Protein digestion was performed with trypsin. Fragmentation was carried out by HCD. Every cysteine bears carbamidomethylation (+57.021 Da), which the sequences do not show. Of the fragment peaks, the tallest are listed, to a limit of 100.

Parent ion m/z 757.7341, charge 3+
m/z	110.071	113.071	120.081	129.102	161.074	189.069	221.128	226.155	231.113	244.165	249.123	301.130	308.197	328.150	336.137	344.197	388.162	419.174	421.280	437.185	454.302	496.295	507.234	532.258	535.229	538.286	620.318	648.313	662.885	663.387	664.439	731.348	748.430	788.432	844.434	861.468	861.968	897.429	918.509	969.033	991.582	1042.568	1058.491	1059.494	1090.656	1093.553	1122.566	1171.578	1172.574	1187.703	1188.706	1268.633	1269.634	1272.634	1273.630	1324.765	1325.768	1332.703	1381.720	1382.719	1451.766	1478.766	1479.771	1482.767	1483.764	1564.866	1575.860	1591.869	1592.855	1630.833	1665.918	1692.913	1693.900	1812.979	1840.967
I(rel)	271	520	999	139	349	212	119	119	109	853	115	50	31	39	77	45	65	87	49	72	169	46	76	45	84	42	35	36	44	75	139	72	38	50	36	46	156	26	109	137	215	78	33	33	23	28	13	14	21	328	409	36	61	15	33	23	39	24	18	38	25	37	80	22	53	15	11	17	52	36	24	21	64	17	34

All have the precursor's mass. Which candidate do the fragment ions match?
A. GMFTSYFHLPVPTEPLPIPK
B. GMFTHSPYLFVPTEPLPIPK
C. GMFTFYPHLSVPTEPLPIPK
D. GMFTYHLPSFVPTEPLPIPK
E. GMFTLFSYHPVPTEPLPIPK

Candidate E.

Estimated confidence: 0.99
Assignments: 110.071 H immonium | 120.081 F immonium | 129.102 y1-H2O | 161.074 a2 | 189.069 b2 | 221.128 internal FT-CO | 226.155 y2-H2O | 231.113 internal FT-H2O | 244.165 y2 | 249.123 internal FT | 301.130 internal YH | 308.197 internal PLP | 328.150 internal PTE | 336.137 b3 | 388.162 internal SYH | 419.174 b4-H2O | 421.280 internal PLPI | 437.185 b4 | 454.302 y4 | 496.295 y9²⁺ | 532.258 b5-H2O | 535.229 internal FSYH | 538.286 internal PTEPL | 662.885 y12²⁺ | 664.439 y6 | 861.468 y15²⁺ | 991.582 y9 | 1090.656 y10 | 1187.703 y11 | 1188.706 y11+i | 1324.765 y12